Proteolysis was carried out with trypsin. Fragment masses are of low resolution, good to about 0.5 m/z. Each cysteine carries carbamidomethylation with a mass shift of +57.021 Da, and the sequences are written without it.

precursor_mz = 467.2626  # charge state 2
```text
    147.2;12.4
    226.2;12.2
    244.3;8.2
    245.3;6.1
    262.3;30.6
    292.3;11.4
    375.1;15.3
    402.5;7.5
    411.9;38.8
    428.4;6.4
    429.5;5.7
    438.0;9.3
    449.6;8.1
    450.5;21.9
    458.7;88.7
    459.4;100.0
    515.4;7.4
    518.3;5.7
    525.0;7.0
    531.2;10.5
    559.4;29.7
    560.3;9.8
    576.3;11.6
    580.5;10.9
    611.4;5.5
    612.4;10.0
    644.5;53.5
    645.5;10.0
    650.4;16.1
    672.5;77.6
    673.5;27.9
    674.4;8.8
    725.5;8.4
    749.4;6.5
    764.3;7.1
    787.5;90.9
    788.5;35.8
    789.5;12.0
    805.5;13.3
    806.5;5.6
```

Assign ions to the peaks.
- y1 +K, 147.2
- y2 +D, 262.3
- b4, 428.4
- b5 +M, 559.4
- b6 +I, 672.5
- b7 +D, 787.5
- y2-18, 244.3
- y5-17, 576.3
- p-18^2, 458.7
- b5 isotope, 560.3
- b6 isotope, 673.5
- b7 isotope, 788.5

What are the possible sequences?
{"RALSMIDK": 0.95}

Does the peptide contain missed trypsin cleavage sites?
Number missed: 1, directly after R1.

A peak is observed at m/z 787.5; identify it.
The signal at m/z 787.5 corresponds to b7, namely the first 7 residues (RALSMID), charge 1+.

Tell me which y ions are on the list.
y1 and y2.